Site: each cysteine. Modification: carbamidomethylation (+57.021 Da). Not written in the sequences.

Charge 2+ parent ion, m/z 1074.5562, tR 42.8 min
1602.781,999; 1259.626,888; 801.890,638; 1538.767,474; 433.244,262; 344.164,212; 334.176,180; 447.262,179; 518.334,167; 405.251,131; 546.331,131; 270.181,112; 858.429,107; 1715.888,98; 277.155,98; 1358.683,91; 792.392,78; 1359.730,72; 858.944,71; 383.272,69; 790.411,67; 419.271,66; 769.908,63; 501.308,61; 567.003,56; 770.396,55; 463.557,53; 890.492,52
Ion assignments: 792.39 [y7], 1259.63 [y12], 1358.68 [y13], 1602.78 [y15], 801.89 [y15(2+)], 1715.89 [y16], 858.43 [y16(2+)], 270.18 [b3], 433.24 [b4], 546.33 [b5], 790.41 [b7], 405.25 [a4], 518.33 [a5], 277.16 [internal IY], 334.18 [internal GIY], 344.16 [internal PM(+15.99)V], 447.26 [internal GIYL]
Best candidate: VGIYLPM(+15.99)VPEAAVAMLACAR, probable
Elemental formula: C95H158N24O26S3
Precursor mass error: +1.7 ppm
Backbone bonds with an ion: 6 of 19
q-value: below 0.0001
Organism: Myxococcus xanthus

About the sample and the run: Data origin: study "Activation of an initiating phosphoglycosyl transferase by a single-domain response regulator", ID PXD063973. The material is from Myxococcus xanthus DK 1622. Conditions of this sample: strain: DK1622 background; material: cells. Proteins were digested with trypsin. These are HCD spectra acquired on Orbitrap Exploris 480.